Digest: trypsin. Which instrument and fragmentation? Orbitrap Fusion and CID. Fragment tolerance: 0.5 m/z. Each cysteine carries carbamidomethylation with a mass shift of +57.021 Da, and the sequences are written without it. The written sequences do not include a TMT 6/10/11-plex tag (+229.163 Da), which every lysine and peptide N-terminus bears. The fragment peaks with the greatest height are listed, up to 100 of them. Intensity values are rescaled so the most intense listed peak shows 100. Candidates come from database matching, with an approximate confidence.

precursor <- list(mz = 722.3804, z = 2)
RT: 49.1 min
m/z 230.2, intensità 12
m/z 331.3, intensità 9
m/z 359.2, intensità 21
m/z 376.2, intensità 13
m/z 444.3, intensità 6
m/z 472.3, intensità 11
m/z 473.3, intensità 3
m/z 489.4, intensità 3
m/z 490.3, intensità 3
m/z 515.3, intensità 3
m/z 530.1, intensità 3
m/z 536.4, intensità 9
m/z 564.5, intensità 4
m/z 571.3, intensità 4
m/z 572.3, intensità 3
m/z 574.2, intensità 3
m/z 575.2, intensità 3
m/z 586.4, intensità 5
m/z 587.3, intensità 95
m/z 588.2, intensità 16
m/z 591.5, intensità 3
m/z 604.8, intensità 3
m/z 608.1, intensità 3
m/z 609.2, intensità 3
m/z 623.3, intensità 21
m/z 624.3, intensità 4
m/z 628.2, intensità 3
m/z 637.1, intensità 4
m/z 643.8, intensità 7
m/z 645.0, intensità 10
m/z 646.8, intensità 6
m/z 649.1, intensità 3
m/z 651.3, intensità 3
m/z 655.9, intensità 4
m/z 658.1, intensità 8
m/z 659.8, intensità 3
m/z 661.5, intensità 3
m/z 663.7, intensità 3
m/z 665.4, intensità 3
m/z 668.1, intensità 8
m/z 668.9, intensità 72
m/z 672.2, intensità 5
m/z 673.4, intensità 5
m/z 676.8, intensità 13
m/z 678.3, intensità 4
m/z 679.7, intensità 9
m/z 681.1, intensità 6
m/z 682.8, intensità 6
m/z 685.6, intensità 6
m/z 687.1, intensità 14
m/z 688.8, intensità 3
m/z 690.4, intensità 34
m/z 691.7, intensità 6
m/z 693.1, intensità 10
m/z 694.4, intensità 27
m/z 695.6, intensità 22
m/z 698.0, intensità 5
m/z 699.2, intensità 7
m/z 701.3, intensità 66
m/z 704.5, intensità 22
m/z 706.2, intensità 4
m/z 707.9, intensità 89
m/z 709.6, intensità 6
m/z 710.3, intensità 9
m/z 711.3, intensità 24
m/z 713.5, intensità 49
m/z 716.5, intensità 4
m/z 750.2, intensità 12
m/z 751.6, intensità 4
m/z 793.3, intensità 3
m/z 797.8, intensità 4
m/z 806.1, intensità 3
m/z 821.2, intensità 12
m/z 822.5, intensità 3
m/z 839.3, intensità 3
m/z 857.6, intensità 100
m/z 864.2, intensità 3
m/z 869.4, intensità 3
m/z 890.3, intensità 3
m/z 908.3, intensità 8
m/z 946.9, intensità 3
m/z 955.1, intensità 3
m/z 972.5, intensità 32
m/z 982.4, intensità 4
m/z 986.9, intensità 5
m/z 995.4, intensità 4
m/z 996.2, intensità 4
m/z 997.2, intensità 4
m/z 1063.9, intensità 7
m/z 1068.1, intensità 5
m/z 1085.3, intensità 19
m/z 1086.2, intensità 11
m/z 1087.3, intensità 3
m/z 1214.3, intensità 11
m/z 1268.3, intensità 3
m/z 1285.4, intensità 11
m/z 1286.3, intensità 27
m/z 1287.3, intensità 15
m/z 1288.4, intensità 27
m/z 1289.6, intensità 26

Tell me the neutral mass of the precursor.
Mass (neutral) 1442.746 Da, computed as (m/z − 1.00728) × 2.

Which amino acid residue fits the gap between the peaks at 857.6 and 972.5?
The step is 114.9; aspartate (D) has residue mass 115.0 and matches it.

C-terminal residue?
K (lysine).

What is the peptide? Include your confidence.
EIDYASCK
Posterior probability: 0.99

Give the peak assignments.
331.3,a1
359.2,b1
376.2,y1
444.3,a2
472.3,b2
473.3,b2 13C
536.4,y2
587.3,b3
588.2,b3 13C
623.3,y3
624.3,y3 13C
694.4,y4
713.5,p-H2O^2
750.2,b4
857.6,y5
908.3,b6
972.5,y6